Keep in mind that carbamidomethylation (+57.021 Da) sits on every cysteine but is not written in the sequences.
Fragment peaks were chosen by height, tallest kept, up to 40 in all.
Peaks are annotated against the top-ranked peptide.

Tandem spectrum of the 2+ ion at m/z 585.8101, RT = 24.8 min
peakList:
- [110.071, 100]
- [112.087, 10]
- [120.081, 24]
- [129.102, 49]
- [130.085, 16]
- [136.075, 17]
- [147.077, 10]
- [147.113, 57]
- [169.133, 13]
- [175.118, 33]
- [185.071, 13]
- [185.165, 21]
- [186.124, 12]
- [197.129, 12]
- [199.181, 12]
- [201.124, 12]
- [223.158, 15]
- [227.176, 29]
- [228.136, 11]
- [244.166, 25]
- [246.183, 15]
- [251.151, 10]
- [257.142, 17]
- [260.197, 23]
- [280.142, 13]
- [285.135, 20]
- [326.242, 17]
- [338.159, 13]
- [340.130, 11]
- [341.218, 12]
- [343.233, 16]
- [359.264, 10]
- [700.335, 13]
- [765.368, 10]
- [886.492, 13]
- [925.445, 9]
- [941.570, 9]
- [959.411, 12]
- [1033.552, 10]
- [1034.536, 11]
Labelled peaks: {"y1+ +K": 147.113, "y2+ +V": 246.183, "y8+": 886.492, "y9+ +F": 1033.552, "b2+ +HF": 285.135, "b8+": 925.445, "y1-H2O+": 129.102, "y1-NH3+": 130.085, "b3-H2O+": 338.159, "a2+": 257.142, "imm. H": 110.071, "imm. F": 120.081}
ID: HFAPEELTVK
Assignment confidence: favoured, 75%
Runners-up: something else (outside chance, 25%)

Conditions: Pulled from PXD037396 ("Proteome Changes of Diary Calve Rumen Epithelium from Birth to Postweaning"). Sample origin: Bos taurus. Recorded for this sample: strain: Holstein; material: rumen epithelium. Proteolytic enzyme: trypsin. Fragmentation was carried out by HCD, with Q Exactive HF as the instrument.